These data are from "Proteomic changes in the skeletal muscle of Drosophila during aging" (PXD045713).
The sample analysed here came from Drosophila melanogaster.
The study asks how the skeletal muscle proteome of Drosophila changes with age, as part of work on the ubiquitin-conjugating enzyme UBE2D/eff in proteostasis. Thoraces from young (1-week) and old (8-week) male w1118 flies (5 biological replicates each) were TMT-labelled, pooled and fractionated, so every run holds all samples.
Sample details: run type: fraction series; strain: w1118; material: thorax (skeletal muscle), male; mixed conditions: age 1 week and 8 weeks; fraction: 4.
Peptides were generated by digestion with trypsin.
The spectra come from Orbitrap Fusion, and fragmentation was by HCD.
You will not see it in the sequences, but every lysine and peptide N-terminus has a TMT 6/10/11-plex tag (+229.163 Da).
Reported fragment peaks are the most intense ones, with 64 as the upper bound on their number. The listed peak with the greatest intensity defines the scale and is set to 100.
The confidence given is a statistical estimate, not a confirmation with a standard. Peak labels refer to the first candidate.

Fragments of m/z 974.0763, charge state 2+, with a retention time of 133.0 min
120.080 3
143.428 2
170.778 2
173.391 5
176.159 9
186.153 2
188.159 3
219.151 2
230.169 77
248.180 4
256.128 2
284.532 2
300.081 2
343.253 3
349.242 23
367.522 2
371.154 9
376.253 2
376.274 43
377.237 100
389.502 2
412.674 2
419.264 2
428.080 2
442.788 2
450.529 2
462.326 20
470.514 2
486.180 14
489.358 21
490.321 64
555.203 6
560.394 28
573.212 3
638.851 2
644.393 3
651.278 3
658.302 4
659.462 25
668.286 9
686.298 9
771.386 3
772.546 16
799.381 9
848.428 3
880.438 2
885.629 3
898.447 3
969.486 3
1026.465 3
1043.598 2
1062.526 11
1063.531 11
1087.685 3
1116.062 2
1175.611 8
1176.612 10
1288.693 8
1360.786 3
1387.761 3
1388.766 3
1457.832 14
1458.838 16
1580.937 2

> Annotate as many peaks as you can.
ion	m/z
y1 +K	376.274
y2 +L	489.358
y3 +A	560.394
y4 +V	659.462
y5 +I	772.546
y6 +I	885.629
y8 +DS	1087.685
y11 +GTD	1360.786
y12 +P	1457.832
b1 +F	377.237
b2 +L	490.321
b4 +PG	644.393
b8	1062.526
b9 +I	1175.611
b10 +I	1288.693
b11 +V	1387.761
a1	349.242
a2	462.326
PGT internal	256.128
PGTD internal	371.154
PGTDD internal	486.180
PGTDDS internal	573.212
F immonium	120.080
tag ion	230.169
b8 isotope	1063.531
b9 isotope	1176.612
b11 isotope	1388.766
y12 isotope	1458.838

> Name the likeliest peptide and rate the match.
FLPGTDDSIIVALK (firm)

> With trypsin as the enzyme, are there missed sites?
None were missed.

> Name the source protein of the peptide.
Apyrase (CG5276, A0AN66), residues 366 to 379 (not unique: other genes encoding it, 1).

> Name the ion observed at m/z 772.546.
Ion y5 is the peak at m/z 772.546: the last 5 residues (IVALK), charge 1+.